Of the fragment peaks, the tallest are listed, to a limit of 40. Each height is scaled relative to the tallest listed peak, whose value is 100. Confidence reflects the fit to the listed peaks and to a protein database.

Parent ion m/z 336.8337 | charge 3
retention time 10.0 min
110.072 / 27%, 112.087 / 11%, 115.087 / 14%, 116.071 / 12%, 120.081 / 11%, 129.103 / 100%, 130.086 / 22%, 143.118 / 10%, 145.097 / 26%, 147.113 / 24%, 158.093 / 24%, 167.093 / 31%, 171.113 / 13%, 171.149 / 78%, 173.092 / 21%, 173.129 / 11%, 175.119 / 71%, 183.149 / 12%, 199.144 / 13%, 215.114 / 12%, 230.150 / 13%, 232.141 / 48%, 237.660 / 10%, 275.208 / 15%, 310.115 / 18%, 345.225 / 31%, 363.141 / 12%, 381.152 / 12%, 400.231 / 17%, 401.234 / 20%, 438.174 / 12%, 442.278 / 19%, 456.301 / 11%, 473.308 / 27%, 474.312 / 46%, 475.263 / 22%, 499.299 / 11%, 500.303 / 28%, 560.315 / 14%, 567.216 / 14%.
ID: (+57.02)-ADHGEPIGR (40%); else ADH(+57.02)GEPIGR (30%); else none of these (30%)
Labelled peaks under the best match:
y(1): 175.12
y(2): 232.14
y(3): 345.23
H immonium: 110.07
y(1)-NH3: 158.09
y(4): 442.28
int DHG: 310.12
b(5): 567.22
b(3)-H2O: 363.14
b(3): 381.15
y(2)-NH3: 215.11
b(4): 438.17
R-NH3 immonium: 112.09

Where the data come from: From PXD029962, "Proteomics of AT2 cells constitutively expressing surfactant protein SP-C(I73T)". The sample was taken from Mus musculus. Sample details: strain: C57BL/6J; material: isolated lung alveolar type 2 cells; genotype: wild type (WT/CreERT). Proteins were cut into peptides with trypsin. The spectra come from Q Exactive HF, and fragmentation was by HCD.